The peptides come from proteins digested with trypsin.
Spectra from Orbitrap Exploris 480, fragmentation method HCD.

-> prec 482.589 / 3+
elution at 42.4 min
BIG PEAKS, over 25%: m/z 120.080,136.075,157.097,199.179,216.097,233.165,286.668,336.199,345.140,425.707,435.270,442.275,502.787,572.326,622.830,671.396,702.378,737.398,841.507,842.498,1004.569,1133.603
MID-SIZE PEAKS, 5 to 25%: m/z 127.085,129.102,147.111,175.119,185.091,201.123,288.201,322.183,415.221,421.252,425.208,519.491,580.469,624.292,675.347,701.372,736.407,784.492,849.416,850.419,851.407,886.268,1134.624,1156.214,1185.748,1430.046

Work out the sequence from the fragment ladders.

Precursor record: m/z 482.589 | charge 3+ | neutral mass 1444.745 Da.

Beginning at water plus a proton (19.018), read the y ions from the C-terminus:
y1 175.119: +156.101 = R
y2 288.201: +113.082 = L/I
y3 435.270: +147.069 = F
y4 572.326: +137.056 = H
y5 671.396: +99.070 = V
y6 784.492: +113.096 = L/I
y7 841.507: +57.015 = G
y8 1004.569: +163.062 = Y
y9 1133.603: +129.034 = E
From the last y ion to the intact peptide (MH+): 312.15 = a gap of unknown composition

Sequence with mass gaps: [gap 312.15]EYGLVHFLR. Read L as L or I.

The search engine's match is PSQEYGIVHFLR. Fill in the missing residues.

312.15: PSQ, 312.143 by calculation
Its calculated mass is 1444.746 Da, and the precursor gives 1444.745.

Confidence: 0.99
Matched peaks: {"120.080": "imm(F)", "671.396": "y5", "572.326": "y4", "216.097": "int(SQ)", "157.097": "a2", "841.507": "y7", "622.830": "y10-NH3^2", "1004.569": "y8", "286.668": "y4^2", "435.270": "y3", "502.787": "y8^2", "1133.603": "y9", "136.075": "imm(Y)", "336.199": "y5^2", "345.140": "int(SQE)", "175.119": "y1", "784.492": "y6", "421.252": "y7^2", "185.091": "b2", "288.201": "y2"}